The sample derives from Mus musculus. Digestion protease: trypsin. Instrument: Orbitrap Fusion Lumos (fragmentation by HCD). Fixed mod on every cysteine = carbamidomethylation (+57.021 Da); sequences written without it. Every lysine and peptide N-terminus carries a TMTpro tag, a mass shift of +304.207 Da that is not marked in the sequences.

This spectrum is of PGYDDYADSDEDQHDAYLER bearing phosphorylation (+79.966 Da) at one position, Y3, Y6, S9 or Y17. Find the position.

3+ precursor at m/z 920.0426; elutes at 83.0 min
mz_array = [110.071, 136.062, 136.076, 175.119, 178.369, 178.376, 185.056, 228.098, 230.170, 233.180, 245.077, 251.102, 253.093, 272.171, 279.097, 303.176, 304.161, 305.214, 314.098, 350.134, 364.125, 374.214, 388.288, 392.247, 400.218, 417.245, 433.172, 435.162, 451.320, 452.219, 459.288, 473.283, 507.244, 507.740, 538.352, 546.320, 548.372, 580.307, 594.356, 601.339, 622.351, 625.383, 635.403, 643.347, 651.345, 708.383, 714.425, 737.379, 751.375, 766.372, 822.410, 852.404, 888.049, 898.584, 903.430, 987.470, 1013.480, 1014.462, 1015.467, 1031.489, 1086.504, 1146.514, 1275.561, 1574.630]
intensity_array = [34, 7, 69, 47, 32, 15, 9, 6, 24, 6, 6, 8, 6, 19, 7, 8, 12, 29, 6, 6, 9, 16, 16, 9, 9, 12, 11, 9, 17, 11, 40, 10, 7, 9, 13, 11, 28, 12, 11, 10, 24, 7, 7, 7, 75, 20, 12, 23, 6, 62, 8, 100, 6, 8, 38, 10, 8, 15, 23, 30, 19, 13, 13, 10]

PGYDDYADS[Phospho]DEDQHDAYLER, with S9 as the site. Compatible with b6 at 1015.467 and b7 at 1086.504: S9. Not compatible: Y6. b3 at 622.351, b4 at 737.379 and b5 at 852.404 will fit S9 but will not fit Y3. When tested against y5 at 651.345, y6 at 766.372 and y7 at 903.430, the placement at S9 holds and the placement at Y17 does not.

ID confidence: 0.99
Matched peaks: b5 at 852.404, y5 at 651.345, imm. Y at 136.076, y6 at 766.372, y1 at 175.119, b2 at 459.288, y7 at 903.430, imm. H at 110.071, y8 at 1031.489, tag ion at 305.214, b3 at 622.351, b4 at 737.379, b6 at 1015.467, b7 at 1086.504, y8-NH3 at 1014.462, y9 at 1146.514, y10 at 1275.561, y3 at 417.245, y2 at 304.161, y4 at 580.307, y7(2+) at 452.219, a3 at 594.356, y13-H3PO4 at 1574.630, a6 at 987.470, y8-NH3(2+) at 507.740, y3-NH3 at 400.218, y8-H2O at 1013.480, YD-CO internal at 251.102, y8-H2O(2+) at 507.244, YD internal at 279.097, DE internal at 245.077, DYA internal at 350.134, HD internal at 253.093